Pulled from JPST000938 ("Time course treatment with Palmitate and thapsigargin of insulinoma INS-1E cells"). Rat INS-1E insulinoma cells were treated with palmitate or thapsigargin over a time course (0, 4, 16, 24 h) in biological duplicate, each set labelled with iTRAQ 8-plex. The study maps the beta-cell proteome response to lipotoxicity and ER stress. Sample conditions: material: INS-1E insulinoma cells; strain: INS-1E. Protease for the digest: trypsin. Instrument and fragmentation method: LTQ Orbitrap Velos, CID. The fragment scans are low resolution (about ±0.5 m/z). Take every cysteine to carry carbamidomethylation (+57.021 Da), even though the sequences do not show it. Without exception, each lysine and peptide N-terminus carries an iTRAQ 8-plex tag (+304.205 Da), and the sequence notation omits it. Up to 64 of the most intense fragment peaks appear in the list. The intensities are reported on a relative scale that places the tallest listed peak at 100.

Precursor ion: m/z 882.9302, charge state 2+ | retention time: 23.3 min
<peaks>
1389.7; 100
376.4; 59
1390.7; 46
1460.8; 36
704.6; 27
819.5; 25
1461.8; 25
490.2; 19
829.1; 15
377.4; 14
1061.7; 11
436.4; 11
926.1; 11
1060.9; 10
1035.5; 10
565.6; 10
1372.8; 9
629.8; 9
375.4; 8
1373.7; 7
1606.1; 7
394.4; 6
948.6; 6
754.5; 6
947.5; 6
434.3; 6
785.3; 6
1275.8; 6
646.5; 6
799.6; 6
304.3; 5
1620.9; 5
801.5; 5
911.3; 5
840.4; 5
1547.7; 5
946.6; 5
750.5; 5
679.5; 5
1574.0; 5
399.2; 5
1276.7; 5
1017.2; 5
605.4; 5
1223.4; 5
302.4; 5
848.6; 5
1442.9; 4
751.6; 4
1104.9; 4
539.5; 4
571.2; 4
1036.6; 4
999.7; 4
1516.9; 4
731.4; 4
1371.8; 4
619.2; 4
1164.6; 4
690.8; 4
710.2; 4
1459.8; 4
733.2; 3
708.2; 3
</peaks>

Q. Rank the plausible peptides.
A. APQESEDVDDVTR
Conf.: high
Other contenders: none in contention

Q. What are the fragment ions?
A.
y3+: 375.4
y4+: 490.2
y5+: 605.4
y6+: 704.6
y7+: 819.5
y8+: 948.6
y9+: 1035.5
y10+: 1164.6
y12+: 1389.7
b1+: 376.4
b6+: 946.6
b7+: 1061.7
b9+: 1275.8
y7-H2O+: 801.5
y12-H2O+: 1371.8
b5-H2O+: 799.6
b12-NH3+: 1574.0
b10-H2O+ or y12-NH3+: 1372.8
b1+ M+1: 377.4
y9+ M+1: 1036.6
b9+ M+1: 1276.7

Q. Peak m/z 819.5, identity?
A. That peak, m/z 819.5, is y7+: the last 7 residues (DVDDVTR), charge 1+.

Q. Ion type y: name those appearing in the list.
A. y3, y4, y5, y6, y7, y8, y9, y10 and y12.